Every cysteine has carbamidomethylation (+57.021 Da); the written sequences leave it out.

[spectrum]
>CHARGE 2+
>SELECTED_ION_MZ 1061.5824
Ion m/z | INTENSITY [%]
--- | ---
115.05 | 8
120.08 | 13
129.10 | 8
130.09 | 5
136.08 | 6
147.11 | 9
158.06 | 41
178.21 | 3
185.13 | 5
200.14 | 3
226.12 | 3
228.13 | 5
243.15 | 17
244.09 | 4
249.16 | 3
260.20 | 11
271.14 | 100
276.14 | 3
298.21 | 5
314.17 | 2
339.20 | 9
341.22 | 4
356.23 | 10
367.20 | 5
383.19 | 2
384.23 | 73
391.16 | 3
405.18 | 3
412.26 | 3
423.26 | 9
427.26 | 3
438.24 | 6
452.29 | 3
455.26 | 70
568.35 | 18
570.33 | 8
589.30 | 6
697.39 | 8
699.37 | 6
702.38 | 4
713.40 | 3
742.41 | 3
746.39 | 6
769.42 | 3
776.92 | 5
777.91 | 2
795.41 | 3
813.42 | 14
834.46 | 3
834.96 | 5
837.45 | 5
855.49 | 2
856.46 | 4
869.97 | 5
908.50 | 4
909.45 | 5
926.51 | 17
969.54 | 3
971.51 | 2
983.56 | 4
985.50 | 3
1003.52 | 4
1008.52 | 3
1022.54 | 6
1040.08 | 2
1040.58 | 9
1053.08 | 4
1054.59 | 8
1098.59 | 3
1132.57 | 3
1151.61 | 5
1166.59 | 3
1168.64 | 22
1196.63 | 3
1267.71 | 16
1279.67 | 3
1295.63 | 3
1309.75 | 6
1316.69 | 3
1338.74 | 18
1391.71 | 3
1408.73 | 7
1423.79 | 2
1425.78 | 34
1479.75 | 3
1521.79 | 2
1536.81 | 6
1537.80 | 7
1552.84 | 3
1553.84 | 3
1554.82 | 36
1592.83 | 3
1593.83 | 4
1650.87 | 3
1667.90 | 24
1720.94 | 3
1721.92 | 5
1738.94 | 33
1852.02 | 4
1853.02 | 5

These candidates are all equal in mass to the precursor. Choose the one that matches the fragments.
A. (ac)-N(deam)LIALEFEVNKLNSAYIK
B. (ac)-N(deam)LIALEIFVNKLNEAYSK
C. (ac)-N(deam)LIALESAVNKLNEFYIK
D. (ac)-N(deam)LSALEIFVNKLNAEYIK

Candidate C.

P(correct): 0.90
Assignments:
120.08,immonium F
129.10,y(1)-H2O
130.09,y(1)-NH3
136.08,immonium Y
147.11,y(1)
185.13,IA internal
200.14,LN-CO internal
228.13,LN internal
243.15,NK internal
244.09,NE internal
260.20,y(2)
298.21,LIA internal
314.17,ALE internal
356.23,NKL internal
391.16,NEF internal
423.26,y(3)
427.26,IALE internal
570.33,y(4)
697.39,b(6)
699.37,y(5)
713.40,y(12)++
776.92,b(14)++
777.91,y(13)++
795.41,y(6)-H2O
813.42,y(6)
834.46,y(14)++
834.96,y(14)++ 13C
837.45,b(8)-H2O
869.97,y(15)++
908.50,y(7)-H2O
926.51,y(7)
1053.08,precursor-NH3++
1054.59,y(8)
1151.61,y(9)-NH3
1168.64,y(9)
1267.71,y(10)
1309.75,b(12)
1338.74,y(11)
1408.73,y(12)-NH3
1423.79,b(13)
1425.78,y(12)
1536.81,y(13)-H2O
1537.80,y(13)-NH3
1552.84,b(14)
1553.84,b(14) 13C
1554.82,y(13)
1650.87,y(14)-NH3
1667.90,y(14)
1720.94,y(15)-H2O
1721.92,y(15)-NH3
1738.94,y(15)
1852.02,y(16)
1853.02,y(16) 13C